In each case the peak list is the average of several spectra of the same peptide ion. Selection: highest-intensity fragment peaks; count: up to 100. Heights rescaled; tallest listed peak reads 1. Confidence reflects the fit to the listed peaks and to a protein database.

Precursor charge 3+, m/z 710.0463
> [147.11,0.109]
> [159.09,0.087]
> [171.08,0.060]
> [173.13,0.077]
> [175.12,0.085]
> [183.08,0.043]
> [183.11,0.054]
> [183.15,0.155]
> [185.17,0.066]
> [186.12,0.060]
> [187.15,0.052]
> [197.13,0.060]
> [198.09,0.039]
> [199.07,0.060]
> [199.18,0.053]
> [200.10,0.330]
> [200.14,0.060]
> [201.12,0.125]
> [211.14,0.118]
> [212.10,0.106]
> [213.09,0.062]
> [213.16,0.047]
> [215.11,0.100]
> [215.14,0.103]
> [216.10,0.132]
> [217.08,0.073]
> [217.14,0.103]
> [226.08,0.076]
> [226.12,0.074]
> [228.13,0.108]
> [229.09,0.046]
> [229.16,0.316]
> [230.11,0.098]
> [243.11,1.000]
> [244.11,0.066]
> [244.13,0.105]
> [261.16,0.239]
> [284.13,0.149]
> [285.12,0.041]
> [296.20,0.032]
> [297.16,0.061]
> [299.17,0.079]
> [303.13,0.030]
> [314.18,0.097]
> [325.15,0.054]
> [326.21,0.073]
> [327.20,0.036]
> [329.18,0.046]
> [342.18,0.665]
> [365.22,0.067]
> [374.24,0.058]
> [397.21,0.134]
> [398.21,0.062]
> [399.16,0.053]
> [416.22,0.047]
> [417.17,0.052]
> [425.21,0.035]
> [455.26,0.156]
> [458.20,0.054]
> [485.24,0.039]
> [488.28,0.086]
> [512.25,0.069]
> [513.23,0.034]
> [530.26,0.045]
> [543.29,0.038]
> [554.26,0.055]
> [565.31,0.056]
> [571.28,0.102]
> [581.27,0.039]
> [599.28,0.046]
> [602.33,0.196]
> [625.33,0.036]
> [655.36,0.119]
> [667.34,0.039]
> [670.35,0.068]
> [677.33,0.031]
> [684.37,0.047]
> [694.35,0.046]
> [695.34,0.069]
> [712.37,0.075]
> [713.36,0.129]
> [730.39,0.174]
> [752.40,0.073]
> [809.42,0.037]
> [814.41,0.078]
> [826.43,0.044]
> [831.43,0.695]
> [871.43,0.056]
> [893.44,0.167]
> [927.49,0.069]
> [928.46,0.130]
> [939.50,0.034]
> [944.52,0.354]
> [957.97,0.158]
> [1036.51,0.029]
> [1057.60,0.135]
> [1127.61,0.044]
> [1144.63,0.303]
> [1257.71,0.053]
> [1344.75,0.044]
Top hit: [Acetyl]-AQ[Deamidated]VINTNSLSLITQNNINK - 95%
Elemental formula: C90H154N26O33
Protein: Flagellin (fliC, P04949)
Position in protein: 2-20
Order not shown by the fragments: A1-N7
Annotated peaks: [(147.11, "y1"), (244.13, "y2-NH3"), (261.16, "y2"), (285.12, "int(TNS-H2O)"), (303.13, "int(TNS)"), (327.20, "int(VIN)"), (329.18, "int(INT)"), (342.18, "int(NNI)"), (374.24, "y3"), (416.22, "y7++"), (417.17, "int(NTNS)"), (458.20, "int(TQNN)"), (488.28, "y4"), (602.33, "y5"), (713.36, "y6-NH3"), (730.39, "y6"), (814.41, "y7-NH3"), (831.43, "y7"), (927.49, "y8-NH3"), (944.52, "y8"), (1057.60, "y9"), (1127.61, "y10-NH3"), (1144.63, "y10"), (1257.71, "y11"), (1344.75, "y12")]

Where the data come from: Source organism: Escherichia coli. Fragmentation mode: HCD.